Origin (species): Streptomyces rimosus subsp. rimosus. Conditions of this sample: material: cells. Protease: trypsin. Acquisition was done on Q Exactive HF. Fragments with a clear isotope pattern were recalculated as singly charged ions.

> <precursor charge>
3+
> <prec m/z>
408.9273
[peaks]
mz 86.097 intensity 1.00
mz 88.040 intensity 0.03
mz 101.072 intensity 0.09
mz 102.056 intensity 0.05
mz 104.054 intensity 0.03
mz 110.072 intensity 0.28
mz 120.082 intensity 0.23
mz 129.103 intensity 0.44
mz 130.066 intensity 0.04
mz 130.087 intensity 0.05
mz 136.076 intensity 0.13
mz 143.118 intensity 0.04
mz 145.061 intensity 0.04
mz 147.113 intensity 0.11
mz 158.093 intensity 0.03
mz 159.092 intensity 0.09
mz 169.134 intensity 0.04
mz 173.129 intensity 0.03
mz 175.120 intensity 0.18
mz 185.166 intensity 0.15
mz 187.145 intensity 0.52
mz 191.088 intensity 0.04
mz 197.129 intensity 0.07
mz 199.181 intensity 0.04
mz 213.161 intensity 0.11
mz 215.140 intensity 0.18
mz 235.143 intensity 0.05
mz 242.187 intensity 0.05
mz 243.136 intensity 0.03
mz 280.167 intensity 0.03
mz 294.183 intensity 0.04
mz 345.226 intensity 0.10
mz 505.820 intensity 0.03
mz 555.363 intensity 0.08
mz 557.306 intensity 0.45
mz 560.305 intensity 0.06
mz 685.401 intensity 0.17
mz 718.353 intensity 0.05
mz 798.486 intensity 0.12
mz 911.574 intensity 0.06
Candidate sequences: {"TLVLLKPDAVR": 0.99}
Elemental formula: C56H101N15O15; Calculated monoisotopic mass: 1223.7602 Da; Error: -0.1 ppm; Explained intensity: 61%; From protein: Nucleoside diphosphate kinase (ndkA, A0ABY3Z679); Protein positions: 5-15; Observed mass: 1223.760 Da; Order not shown by the fragments: T1-L2, P7-D8, A9-V10
What each peak is: 86.097 = imm(L/I); 187.145 = a_2; 557.306 = y_5; 175.120 = y_1; 215.140 = b_2; 685.401 = y_6; 185.166 = internal LV-28; 798.486 = y_7; 213.161 = internal LV; 345.226 = y_3; 197.129 = b_2-18; 911.574 = y_8; 242.187 = internal LK; 88.040 = imm(D); 505.820 = y_9^2+; 158.093 = y_1-17